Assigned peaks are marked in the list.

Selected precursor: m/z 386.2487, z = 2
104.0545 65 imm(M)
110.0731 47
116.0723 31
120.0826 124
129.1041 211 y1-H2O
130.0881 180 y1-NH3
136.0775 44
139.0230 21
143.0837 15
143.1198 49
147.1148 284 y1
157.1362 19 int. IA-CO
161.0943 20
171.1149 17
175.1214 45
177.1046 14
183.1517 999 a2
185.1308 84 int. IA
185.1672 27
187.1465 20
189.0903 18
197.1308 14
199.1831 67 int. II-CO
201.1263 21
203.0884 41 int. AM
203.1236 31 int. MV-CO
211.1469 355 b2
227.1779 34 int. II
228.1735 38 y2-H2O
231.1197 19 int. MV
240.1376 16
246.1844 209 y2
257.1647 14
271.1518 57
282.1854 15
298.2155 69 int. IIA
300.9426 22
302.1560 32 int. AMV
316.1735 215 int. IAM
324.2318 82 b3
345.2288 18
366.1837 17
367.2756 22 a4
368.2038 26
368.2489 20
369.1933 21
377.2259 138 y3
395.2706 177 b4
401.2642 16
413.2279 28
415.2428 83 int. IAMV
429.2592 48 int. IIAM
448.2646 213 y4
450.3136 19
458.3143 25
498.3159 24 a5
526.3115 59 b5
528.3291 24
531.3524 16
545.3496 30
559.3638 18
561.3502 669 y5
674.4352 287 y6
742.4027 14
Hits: {"PIIAMVK": "99%"}
Modified residues: none
Theoretical neutral mass: 770.4724 Da
Precursor mass error: +13.5 ppm
Intensity explained: 83%
Bond coverage: 6 of 6
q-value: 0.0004

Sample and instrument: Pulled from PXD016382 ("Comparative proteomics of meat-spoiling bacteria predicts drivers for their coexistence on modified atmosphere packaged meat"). Sample conditions: material: bacterial cells; medium: meat simulation medium; time: exponential growth phase. Enzyme used for proteolysis: trypsin. The instrument was Q Exactive HF-X, and the fragmentation method was HCD.